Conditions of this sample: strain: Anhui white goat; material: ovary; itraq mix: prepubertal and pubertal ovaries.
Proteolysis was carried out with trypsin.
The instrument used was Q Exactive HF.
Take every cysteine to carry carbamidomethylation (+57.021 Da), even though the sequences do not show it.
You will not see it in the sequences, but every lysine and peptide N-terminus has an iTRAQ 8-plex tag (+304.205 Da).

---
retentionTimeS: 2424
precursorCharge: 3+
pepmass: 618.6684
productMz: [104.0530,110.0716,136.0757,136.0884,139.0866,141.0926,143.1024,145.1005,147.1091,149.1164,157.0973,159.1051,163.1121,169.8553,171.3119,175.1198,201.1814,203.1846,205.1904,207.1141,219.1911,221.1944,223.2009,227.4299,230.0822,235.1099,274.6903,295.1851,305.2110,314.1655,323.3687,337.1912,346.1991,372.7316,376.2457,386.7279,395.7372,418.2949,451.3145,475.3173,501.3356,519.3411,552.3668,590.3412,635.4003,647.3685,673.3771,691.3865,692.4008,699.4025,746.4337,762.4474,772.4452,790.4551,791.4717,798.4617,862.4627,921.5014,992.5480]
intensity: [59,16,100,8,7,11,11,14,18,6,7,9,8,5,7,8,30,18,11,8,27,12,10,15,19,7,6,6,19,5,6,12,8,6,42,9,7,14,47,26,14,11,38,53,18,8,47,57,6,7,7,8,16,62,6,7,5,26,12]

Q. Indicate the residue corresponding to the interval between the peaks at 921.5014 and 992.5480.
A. The gap comes to 71.0466. The residue that fits is alanine (A), residue mass 71.0371.

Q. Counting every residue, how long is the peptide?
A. Its length is 11 residues.

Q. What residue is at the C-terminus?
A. K, lysine.

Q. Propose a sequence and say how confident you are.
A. AVDTVMAYM[Oxidation]TK (confident)

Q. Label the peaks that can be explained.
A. {"Imm-Y": 136.0757, "b5+": 790.4551, "Imm-M": 104.0530, "b4+": 691.3865, "b3+": 590.3412, "y1+": 451.3145, "b4-H2O+": 673.3771, "b1+": 376.2457, "y2+": 552.3668, "b2+": 475.3173, "b6+": 921.5014, "intact tag": 305.2110, "y3-CH4SO+": 635.4003, "b5-H2O+": 772.4452, "b7+": 992.5480, "y4-CH4SO+": 798.4617, "y3+": 699.4025, "y4+": 862.4627}

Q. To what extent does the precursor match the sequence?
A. From the calculated m/z, 618.6702, an error of -2.9 ppm follows.